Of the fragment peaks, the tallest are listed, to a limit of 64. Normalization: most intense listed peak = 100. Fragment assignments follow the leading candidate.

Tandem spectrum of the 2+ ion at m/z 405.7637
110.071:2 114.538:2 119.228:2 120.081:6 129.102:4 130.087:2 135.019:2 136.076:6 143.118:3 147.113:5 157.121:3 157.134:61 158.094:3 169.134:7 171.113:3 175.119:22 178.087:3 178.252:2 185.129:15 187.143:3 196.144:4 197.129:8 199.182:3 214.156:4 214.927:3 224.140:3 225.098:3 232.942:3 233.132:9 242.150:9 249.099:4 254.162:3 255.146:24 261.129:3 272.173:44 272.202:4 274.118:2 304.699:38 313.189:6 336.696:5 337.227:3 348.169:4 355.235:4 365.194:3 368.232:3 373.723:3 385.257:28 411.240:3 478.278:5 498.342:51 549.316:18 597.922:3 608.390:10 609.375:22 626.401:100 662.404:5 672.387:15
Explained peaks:
* 175.119 = y1
* 272.173 = y2
* 385.257 = y3
* 498.342 = y4
* 626.401 = y5
* 185.129 = b2
* 313.189 = b3
* 158.094 = y1-NH3
* 254.162 = y2-H2O
* 255.146 = y2-NH3
* 368.232 = y3-NH3
* 609.375 = y5-NH3
* 157.134 = a2
* 214.156 = internal IQ-CO
* 242.150 = internal IQ
* 355.235 = internal IQL
Best candidate: AIQLLPR
ID confidence: 99%
Also possible: nothing close
Mods: none; Chemical formula: C37H67N11O9; Backbone bonds with an ion: 5 of 6; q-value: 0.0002; Source protein: Protein transport protein Sec24C (sec-24.1, Q19371); Residues: 1068-1074; Measured neutral mass: 809.513 Da; Stretches of unproven order: A1-I2

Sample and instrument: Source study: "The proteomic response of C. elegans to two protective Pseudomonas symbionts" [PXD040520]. The sample was prepared from Caenorhabditis elegans. Recorded for this sample: material: whole body; genotype: wild type; treatment: Pseudomonas lurida MYb11; time: 12 h post L4 (young adult); medium: peptone-free medium plates. Proteins were digested with trypsin. MS instrument: Orbitrap Fusion Lumos | fragmentation: HCD.